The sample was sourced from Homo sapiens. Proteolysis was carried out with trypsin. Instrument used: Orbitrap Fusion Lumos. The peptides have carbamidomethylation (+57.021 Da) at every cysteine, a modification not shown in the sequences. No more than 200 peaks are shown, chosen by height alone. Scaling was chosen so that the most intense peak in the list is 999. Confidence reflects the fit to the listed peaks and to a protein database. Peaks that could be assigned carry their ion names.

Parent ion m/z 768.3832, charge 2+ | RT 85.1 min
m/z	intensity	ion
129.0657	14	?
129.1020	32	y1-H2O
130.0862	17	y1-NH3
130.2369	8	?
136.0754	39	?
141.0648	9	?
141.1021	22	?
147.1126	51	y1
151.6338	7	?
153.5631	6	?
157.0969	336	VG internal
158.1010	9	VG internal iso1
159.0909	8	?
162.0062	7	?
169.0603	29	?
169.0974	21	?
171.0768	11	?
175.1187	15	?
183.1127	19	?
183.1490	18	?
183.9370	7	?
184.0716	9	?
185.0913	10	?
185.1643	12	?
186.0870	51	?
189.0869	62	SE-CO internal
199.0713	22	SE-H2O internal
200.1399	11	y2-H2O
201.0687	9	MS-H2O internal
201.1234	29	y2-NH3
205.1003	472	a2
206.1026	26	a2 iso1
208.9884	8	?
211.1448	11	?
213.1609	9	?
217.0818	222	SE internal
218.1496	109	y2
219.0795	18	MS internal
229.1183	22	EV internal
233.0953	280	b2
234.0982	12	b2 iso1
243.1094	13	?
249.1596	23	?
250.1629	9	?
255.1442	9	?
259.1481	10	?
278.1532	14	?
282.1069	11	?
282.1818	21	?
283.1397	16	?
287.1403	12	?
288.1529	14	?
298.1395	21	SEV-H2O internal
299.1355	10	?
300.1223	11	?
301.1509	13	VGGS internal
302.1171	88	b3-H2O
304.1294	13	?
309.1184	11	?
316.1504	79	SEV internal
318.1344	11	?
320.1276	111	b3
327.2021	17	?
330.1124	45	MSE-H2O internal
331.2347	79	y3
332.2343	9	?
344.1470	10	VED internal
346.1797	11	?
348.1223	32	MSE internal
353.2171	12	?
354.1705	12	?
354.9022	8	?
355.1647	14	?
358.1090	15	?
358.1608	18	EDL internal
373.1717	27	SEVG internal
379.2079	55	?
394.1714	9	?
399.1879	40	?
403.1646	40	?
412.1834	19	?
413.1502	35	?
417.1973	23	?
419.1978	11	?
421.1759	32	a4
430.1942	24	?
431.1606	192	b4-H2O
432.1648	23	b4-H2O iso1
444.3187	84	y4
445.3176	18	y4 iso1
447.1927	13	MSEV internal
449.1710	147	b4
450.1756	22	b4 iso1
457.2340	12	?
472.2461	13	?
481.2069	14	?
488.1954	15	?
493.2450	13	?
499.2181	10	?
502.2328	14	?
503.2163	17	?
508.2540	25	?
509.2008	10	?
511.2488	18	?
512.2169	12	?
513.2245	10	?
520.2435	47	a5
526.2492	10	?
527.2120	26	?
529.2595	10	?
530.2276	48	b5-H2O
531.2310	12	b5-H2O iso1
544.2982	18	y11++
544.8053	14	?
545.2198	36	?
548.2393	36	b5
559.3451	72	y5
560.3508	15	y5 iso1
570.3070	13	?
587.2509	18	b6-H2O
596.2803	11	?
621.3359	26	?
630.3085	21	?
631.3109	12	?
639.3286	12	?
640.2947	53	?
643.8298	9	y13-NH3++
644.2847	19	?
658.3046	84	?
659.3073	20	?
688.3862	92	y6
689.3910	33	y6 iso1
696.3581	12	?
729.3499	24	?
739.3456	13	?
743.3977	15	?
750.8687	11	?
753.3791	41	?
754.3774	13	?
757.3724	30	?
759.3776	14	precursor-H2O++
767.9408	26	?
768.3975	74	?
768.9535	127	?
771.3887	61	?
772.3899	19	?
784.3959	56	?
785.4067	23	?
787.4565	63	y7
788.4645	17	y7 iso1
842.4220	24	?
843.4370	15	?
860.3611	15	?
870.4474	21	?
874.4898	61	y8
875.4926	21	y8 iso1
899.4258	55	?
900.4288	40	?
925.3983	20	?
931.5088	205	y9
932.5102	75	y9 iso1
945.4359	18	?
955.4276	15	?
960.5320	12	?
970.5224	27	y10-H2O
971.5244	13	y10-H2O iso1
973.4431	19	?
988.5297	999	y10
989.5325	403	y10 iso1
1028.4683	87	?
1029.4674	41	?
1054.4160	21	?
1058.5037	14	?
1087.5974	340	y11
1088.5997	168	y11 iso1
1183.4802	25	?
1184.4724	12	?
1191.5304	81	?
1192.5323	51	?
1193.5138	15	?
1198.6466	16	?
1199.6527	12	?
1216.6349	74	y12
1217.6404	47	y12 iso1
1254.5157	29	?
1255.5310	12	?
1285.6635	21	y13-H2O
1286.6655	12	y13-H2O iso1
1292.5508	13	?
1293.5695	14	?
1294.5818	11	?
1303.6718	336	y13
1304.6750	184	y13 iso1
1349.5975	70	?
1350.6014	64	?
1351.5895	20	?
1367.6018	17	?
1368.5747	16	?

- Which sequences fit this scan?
  TMSEVGGSVEDLIAK
Match confidence: secure
Other possibilities: n/a

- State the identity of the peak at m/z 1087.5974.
  That's y11 at m/z 1087.5974, in other words the last 11 residues (VGGSVEDLIAK), charge 1+.

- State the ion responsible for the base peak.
  m/z 988.5297 corresponds to y10, i.e. the last 10 residues (GGSVEDLIAK), charge 1+.